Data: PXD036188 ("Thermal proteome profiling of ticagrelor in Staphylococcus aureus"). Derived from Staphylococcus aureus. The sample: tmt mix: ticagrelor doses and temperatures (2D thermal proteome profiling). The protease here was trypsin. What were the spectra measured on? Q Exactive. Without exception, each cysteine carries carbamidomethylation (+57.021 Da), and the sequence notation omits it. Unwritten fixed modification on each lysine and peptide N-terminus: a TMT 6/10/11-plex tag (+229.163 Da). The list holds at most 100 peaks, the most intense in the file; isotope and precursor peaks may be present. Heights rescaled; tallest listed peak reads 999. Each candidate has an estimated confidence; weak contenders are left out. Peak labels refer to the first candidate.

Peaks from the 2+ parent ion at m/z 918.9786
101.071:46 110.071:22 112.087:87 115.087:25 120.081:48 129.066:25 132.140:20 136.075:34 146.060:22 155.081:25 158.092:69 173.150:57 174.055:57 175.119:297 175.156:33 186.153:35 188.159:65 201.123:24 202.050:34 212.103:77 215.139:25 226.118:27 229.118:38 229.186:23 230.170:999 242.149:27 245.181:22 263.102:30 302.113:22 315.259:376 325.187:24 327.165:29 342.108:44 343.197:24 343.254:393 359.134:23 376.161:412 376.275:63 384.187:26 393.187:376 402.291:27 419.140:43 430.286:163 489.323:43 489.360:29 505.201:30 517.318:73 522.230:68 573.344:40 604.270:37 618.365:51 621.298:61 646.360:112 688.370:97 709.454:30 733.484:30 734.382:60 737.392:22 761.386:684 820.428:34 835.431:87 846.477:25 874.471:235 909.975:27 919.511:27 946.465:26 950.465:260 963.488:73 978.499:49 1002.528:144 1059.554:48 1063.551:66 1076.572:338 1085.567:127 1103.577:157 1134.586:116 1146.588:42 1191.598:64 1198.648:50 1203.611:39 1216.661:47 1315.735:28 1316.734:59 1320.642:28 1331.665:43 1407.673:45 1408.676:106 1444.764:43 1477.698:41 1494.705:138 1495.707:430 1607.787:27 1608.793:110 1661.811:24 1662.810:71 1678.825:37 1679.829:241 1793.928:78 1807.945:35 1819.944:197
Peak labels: {"175.119": "y1", "393.187": "y2", "522.230": "y3", "621.298": "y4", "734.382": "y5", "835.431": "y6", "963.488": "y7", "1076.572": "y8", "1191.598": "y9", "1320.642": "y10", "1407.673": "y11", "1494.705": "y12", "343.254": "b1", "430.286": "b2", "517.318": "b3", "646.360": "b4", "761.386": "b5", "874.471": "b6", "1002.528": "b7", "1103.577": "b8", "1216.661": "b9", "1315.735": "b10", "1444.764": "b11", "158.092": "y1-NH3", "376.161": "y2-NH3", "505.201": "y3-NH3", "604.270": "y4-NH3", "946.465": "y7-NH3", "1059.554": "y8-NH3", "1085.567": "b8-H2O", "1198.648": "b9-H2O", "315.259": "a1", "402.291": "a2", "489.323": "a3", "618.365": "a4", "846.477": "a6", "909.975": "precursor-H2O++", "201.123": "internal-DI-CO", "215.139": "internal-TL", "229.118": "internal-DI", "242.149": "internal-IQ", "325.187": "internal-IQT-H2O", "343.197": "internal-IQT", "419.140": "internal-SSED", "101.071": "imm Q", "112.087": "imm R-NH3", "230.170": "tag ion"}
Putative IDs: {"ISSEDIQTLVEW(diox)R": "90%"}
Molecular formula: C77[13C]4H130N19[15N]O28
Precursor mass error: -2.3 ppm
Share of listed intensity explained: 66%
Protein's organism: Staphylococcus aureus